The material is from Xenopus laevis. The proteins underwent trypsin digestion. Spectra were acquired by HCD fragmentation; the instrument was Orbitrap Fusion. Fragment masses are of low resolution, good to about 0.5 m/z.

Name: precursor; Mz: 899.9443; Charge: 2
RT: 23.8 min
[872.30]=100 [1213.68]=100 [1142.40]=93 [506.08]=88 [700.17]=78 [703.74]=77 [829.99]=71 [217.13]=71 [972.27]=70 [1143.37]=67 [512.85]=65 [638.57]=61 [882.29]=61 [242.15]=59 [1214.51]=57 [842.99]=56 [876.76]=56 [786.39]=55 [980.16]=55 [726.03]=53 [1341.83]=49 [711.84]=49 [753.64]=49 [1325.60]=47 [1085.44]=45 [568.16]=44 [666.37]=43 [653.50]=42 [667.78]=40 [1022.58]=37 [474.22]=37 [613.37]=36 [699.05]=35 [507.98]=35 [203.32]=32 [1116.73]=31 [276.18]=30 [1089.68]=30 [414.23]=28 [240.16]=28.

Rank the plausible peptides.
SEIQQAGIETEHTVEK
Estimated probability: 0.99

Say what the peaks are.
| m/z | ion |
|---|---|
| 217.13 | b2 |
| 276.18 | y2 |
| 568.16 | b5-H2O |
| 613.37 | y5 |
| 972.27 | y8 |
| 1085.44 | y9 |
| 1142.40 | y10 |
| 1143.37 | y10 isotope |
| 1213.68 | y11 |
| 1214.51 | y11 isotope |
| 1341.83 | y12 |

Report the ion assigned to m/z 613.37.
The peak at m/z 613.37 comes from y5, that is, the last 5 residues (HTVEK), charge 1+.

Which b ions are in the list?
b2.

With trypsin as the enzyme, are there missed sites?
None present.

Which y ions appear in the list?
y2, y5, y8, y9, y10, y11 and y12.